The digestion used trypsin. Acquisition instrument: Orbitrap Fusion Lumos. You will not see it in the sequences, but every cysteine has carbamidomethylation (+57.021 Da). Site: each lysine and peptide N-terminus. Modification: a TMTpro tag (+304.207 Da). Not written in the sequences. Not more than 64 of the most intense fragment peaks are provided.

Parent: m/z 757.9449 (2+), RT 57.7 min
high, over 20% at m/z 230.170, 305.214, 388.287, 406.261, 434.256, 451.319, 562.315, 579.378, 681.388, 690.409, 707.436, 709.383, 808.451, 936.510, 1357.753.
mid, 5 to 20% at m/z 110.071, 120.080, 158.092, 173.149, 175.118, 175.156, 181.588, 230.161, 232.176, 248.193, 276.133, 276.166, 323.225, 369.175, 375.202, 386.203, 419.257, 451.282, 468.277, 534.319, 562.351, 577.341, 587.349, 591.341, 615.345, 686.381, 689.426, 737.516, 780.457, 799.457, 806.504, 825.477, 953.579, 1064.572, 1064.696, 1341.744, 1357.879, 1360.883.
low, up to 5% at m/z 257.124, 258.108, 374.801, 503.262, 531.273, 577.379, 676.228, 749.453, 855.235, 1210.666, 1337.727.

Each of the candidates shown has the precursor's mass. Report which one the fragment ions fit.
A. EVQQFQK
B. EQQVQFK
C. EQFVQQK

Candidate C, EQFVQQK.

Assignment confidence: high, 99%
What each peak is:
b3	709.38
b1	434.26
b2	562.32
y1	451.32
b4	808.45
tag ion	305.21
a3	681.39
y3	707.44
a1	406.26
y2	579.38
b5	936.51
y3-NH3	690.41
y2-NH3	562.35
a4	780.46
y4	806.50
a2	534.32
b6	1064.57
int QFV	375.20
int QF	276.13
immonium F	120.08
y3-H2O	689.43
y5	953.58
int QQ	257.12
int QFVQ	503.26